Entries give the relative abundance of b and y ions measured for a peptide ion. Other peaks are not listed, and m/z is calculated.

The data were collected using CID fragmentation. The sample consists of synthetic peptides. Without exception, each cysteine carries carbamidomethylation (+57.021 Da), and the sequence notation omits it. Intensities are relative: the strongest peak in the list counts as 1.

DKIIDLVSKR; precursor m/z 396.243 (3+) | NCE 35
[
175.1190 (0.150) "y1"
195.6266 (0.040) "y3^2+"
235.6523 (0.020) "b4^2+"
244.1292 (0.070) "b2"
245.1608 (0.110) "y4^2+"
293.1658 (0.040) "b5^2+"
301.7029 (1.000) "y5^2+"
303.2139 (0.040) "y2"
349.7078 (0.030) "b6^2+"
359.2163 (0.120) "y6^2+"
390.2459 (0.370) "y3"
415.7584 (0.260) "y7^2+"
442.7580 (0.030) "b8^2+"
470.2973 (0.040) "b4"
472.3004 (0.560) "y8^2+"
489.3144 (0.200) "y4"
506.8055 (0.010) "b9^2+"
536.3478 (0.050) "y9^2+"
585.3243 (0.310) "b5"
602.3984 (0.040) "y5"
698.4083 (0.110) "b6"
717.4254 (0.070) "y6"
]

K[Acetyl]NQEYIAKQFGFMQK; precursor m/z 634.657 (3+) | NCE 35
[
275.1714 (0.030) "y2"
277.1438 (0.050) "y4^2+"
285.1557 (0.200) "b2"
305.6545 (0.010) "y5^2+"
353.1638 (0.040) "b5^2+"
379.1887 (0.040) "y6^2+"
406.2119 (0.120) "y3"
413.2143 (0.080) "b3"
443.2180 (0.040) "y7^2+"
445.2243 (0.020) "b7^2+"
507.2655 (0.320) "y8^2+"
509.2718 (0.120) "b8^2+"
542.2569 (0.360) "b4"
542.7841 (0.130) "y9^2+"
553.2803 (0.080) "y4"
573.3011 (0.160) "b9^2+"
599.3260 (0.230) "y10^2+"
610.3018 (0.450) "y5"
646.8353 (0.010) "b10^2+"
675.3461 (0.040) "b11^2+"
680.8577 (0.390) "y11^2+"
705.3203 (0.140) "b5"
745.3790 (0.410) "y12^2+"
748.8802 (0.060) "b12^2+"
757.3702 (0.500) "y6"
809.4083 (1.000) "y13^2+"
814.4005 (0.050) "b13^2+"
818.4043 (0.150) "b6"
866.4298 (0.720) "y14^2+"
878.4298 (0.080) "b14^2+"
885.4287 (0.410) "y7"
889.4414 (0.170) "b7"
1013.5237 (0.090) "y8"
1017.5364 (0.080) "b8"
1084.5608 (0.080) "y9"
1145.5950 (0.010) "b9"
]

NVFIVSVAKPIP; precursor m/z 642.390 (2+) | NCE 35
[
229.1547 (0.020) "y2"
326.2074 (0.102) "y3"
361.1870 (0.061) "b3"
454.3024 (0.204) "y4"
462.2999 (0.041) "y9^2+"
474.2711 (0.061) "b4"
525.3395 (0.306) "y5"
528.3160 (0.102) "b10^2+"
535.8340 (0.143) "y10^2+"
573.3395 (0.163) "b5"
584.8581 (0.286) "b11^2+"
585.3683 (0.633) "y11^2+"
624.4079 (1.000) "y6"
660.3715 (0.041) "b6"
711.4399 (0.163) "y7"
759.4399 (0.082) "b7"
810.5084 (0.122) "y8"
830.4771 (0.102) "b8"
923.5924 (0.061) "y9"
958.5720 (0.163) "b9"
1070.6609 (0.061) "y10"
1168.7089 (0.592) "b11"
1169.7292 (0.612) "y11"
]

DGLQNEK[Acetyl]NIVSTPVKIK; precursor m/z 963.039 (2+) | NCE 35
[
286.1397 (0.030) "b3"
388.2918 (0.100) "y3"
414.1983 (0.050) "b4"
471.2198 (0.040) "b8^2+"
487.3603 (0.030) "y4"
492.8262 (0.020) "y9^2+"
527.7618 (0.030) "b9^2+"
528.2413 (0.060) "b5"
549.8477 (0.030) "y10^2+"
577.2960 (0.020) "b10^2+"
584.4130 (0.500) "y5"
620.8120 (0.030) "b11^2+"
634.9005 (0.020) "y11^2+"
657.2839 (0.090) "b6"
671.3359 (0.030) "b12^2+"
685.4607 (0.180) "y6"
699.4218 (0.030) "y12^2+"
719.8622 (0.100) "b13^2+"
756.4432 (0.070) "y13^2+"
769.3965 (0.050) "b14^2+"
772.4927 (0.530) "y7"
820.4725 (0.140) "y14^2+"
827.3893 (0.110) "b7"
833.4440 (0.070) "b15^2+"
871.5612 (0.420) "y8"
877.0145 (0.140) "y15^2+"
889.9860 (0.110) "b16^2+"
905.5253 (1.000) "y16^2+"
941.4323 (0.360) "b8"
984.6452 (0.090) "y9"
1054.5164 (0.170) "b9"
1098.6881 (0.170) "y10"
1153.5848 (0.110) "b10"
1240.6168 (0.100) "b11"
1268.7937 (0.150) "y11"
1341.6644 (0.060) "b12"
1397.8362 (0.060) "y12"
1511.8792 (0.050) "y13"
1639.9377 (0.010) "y14"
1753.0219 (0.030) "y15"
]

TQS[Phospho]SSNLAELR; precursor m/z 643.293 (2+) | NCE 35
[
230.1135 (0.470) "b2"
288.2030 (0.480) "y2"
301.1870 (0.010) "y5^2+"
358.2085 (0.020) "y6^2+"
397.1119 (0.120) "b3"
401.7245 (0.020) "y7^2+"
417.2456 (0.600) "y3"
484.1439 (0.030) "b4"
488.2827 (0.850) "y4"
528.7397 (0.050) "y9^2+"
571.1760 (0.050) "b5"
592.7690 (0.140) "y10^2+"
601.3668 (0.380) "y5"
685.2189 (0.060) "b6"
715.4097 (0.300) "y6"
798.3029 (0.120) "b7"
802.4418 (0.370) "y7"
869.3400 (0.060) "b8"
889.4738 (0.390) "y8"
998.3826 (0.100) "b9"
1056.4722 (1.000) "y9"
1111.4667 (0.050) "b10"
]

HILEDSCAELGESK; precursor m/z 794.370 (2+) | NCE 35
[
234.1448 (0.030) "y2"
251.1503 (0.150) "b2"
364.2343 (0.030) "b3"
420.2089 (0.070) "y4"
493.2769 (0.050) "b4"
533.2930 (0.120) "y5"
608.3038 (0.130) "b5"
662.3356 (0.040) "y6"
677.8008 (0.010) "b12^2+"
695.3359 (0.030) "b6"
725.8401 (0.030) "y13^2+"
733.3727 (0.040) "y7"
855.3665 (0.030) "b7"
893.4033 (0.050) "y8"
926.4036 (0.040) "b8"
980.4354 (0.240) "y9"
1055.4463 (0.140) "b9"
1095.4623 (0.180) "y10"
1168.5303 (0.110) "b10"
1224.5049 (0.250) "y11"
1225.5518 (0.140) "b11"
1337.5890 (1.000) "y12"
1354.5944 (0.120) "b12"
1441.6263 (0.030) "b13"
1450.6730 (0.080) "y13"
]

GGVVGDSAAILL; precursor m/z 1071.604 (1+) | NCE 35
[
370.2085 (0.010) "b5"
429.3072 (0.080) "y4"
485.2354 (0.050) "b6"
572.2675 (0.020) "b7"
587.3763 (0.030) "y6"
643.3046 (0.090) "b8"
714.3417 (0.170) "b9"
759.4247 (0.090) "y8"
827.4258 (0.940) "b10"
858.4931 (0.050) "y9"
940.5098 (1.000) "b11"
957.5615 (0.020) "y10"
]

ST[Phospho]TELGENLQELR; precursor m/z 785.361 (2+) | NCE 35
[
269.0533 (0.050) "b2"
288.2030 (0.250) "y2"
370.1010 (0.020) "b3"
386.7192 (0.040) "y6^2+"
417.2456 (0.390) "y3"
451.2405 (0.030) "y7^2+"
499.1436 (0.200) "b4"
536.2933 (0.050) "y9^2+"
545.3042 (0.440) "y4"
600.8146 (0.140) "y10^2+"
612.2277 (0.120) "b5"
651.3384 (0.230) "y11^2+"
658.3882 (0.320) "y5"
669.2491 (0.100) "b6"
741.8454 (0.160) "y12^2+"
772.4312 (0.580) "y6"
798.2917 (0.040) "b7"
901.4738 (0.240) "y7"
912.3347 (0.060) "b8"
958.4952 (1.000) "y8"
1025.4187 (0.140) "b9"
1071.5793 (0.430) "y9"
1153.4773 (0.060) "b10"
1200.6219 (0.100) "y10"
1282.5199 (0.090) "b11"
1301.6696 (0.050) "y11"
1395.6039 (0.100) "b12"
]

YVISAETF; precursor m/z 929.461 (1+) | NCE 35
[
376.2231 (0.021) "b3"
396.1765 (0.011) "y3"
463.2551 (0.129) "b4"
467.2137 (0.021) "y4"
534.2922 (0.333) "b5"
554.2457 (0.194) "y5"
663.3348 (0.774) "b6"
667.3297 (0.280) "y6"
764.3825 (1.000) "b7"
766.3981 (0.043) "y7"
]